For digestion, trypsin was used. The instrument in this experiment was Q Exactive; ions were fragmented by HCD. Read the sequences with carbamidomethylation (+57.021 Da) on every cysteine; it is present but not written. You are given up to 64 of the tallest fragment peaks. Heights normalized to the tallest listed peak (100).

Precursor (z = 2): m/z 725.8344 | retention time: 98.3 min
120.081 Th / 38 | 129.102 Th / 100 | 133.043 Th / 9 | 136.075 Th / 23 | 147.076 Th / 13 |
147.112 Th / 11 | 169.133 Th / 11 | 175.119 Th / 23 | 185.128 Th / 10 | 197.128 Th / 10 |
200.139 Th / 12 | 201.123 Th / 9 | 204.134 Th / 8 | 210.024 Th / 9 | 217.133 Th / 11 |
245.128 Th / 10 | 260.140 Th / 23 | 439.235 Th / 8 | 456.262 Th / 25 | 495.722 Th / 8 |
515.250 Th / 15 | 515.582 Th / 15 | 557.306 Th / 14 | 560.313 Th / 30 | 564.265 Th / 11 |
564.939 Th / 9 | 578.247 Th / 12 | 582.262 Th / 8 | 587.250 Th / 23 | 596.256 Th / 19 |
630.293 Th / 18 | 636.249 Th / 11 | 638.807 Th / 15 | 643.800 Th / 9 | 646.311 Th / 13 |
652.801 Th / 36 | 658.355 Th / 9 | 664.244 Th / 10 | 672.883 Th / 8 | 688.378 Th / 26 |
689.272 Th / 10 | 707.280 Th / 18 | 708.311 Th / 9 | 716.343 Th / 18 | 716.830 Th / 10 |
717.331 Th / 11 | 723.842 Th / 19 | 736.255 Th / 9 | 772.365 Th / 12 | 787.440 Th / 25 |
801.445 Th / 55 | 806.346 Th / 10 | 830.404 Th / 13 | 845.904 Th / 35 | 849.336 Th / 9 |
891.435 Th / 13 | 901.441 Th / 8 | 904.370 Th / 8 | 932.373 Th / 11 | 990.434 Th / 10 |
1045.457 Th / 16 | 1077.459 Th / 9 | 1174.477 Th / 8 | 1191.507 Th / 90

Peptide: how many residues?
14 amino acid residues.

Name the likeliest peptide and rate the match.
KMPVTTGDCSNIAG (confident, 99%)

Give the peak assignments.
ion	m/z
y2 +AG	147.076
b2 +KM	260.140
b4 +PV	456.262
b5 +T	557.306
b6 +T	658.355
b8 +GD	830.404
b9 +C	990.434
b9++	495.722
b10 +S	1077.459
b11 +N	1191.507
b11++	596.256
b12++ +I	652.801
b4-NH3	439.235
b11-NH3	1174.477
b11-H2O++	587.250
b12-H2O++	643.800
prec-H2O++	716.830
prec-NH3++	717.331
immonium C(cam)	133.043

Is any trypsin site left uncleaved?
Yes, 1; the enzyme did not cut after K1.

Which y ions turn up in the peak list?
y2.